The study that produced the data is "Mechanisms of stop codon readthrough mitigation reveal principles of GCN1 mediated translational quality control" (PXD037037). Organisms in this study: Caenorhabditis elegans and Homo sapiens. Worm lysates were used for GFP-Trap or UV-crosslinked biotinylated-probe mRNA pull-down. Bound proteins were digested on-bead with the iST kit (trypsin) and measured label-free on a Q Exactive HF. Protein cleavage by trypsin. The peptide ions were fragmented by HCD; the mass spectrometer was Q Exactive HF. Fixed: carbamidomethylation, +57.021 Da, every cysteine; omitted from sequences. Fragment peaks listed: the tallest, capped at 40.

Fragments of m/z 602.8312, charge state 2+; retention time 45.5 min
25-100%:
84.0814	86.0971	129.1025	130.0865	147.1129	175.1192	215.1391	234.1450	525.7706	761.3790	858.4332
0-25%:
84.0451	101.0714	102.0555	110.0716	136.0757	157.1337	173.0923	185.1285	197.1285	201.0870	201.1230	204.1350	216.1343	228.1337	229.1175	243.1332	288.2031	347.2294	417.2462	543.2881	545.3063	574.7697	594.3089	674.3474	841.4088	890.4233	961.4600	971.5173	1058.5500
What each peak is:
* 147.11 = y1
* 234.15 = y2
* 347.23 = y3
* 543.29 = b5
* 858.43 = b8
* 971.52 = b9
* 1058.55 = b10
* 129.10 = y1-H2O
* 130.09 = y1-NH3
* 216.13 = y2-H2O
* 841.41 = b8-NH3
* 173.09 = internal-EA-CO
* 201.09 = internal-EA
* 201.12 = internal-SI
* 229.12 = internal-VE
* 84.05 = Imm-E-H2O
* 84.08 = Imm-K-NH3
* 86.10 = Imm-L/I
* 102.06 = Imm-E
Top hit: RVEASISDISK
Confidence: probable
PTMs: none; Calculated monoisotopic mass: 1203.6459 Da; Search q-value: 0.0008; Taxon: Caenorhabditis elegans; Precursor neutral mass: 1203.648 Da